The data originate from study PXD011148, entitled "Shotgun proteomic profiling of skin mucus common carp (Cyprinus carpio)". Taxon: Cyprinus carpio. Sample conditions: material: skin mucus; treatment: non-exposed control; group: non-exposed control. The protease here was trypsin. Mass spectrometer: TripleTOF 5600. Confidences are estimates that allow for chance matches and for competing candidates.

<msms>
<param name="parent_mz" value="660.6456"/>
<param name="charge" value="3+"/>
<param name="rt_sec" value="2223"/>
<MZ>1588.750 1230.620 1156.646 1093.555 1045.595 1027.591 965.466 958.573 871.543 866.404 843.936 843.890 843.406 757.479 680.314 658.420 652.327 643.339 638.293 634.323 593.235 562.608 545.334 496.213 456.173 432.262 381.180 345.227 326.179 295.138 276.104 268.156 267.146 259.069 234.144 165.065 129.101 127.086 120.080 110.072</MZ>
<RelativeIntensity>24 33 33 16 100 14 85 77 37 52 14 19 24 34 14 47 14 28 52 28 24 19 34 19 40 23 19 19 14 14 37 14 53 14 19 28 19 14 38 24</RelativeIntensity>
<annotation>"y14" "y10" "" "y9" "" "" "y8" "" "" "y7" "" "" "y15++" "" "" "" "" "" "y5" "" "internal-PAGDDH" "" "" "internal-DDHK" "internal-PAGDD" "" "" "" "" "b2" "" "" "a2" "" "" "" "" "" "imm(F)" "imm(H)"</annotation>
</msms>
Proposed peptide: FFPAGDDHKVIDYNGER (0.90)
PTMs: none; Formula: C89H126N24O28; Calculated mass: 1978.9173 Da; Matched intensity: 40%; Backbone bonds with an ion: 7 of 16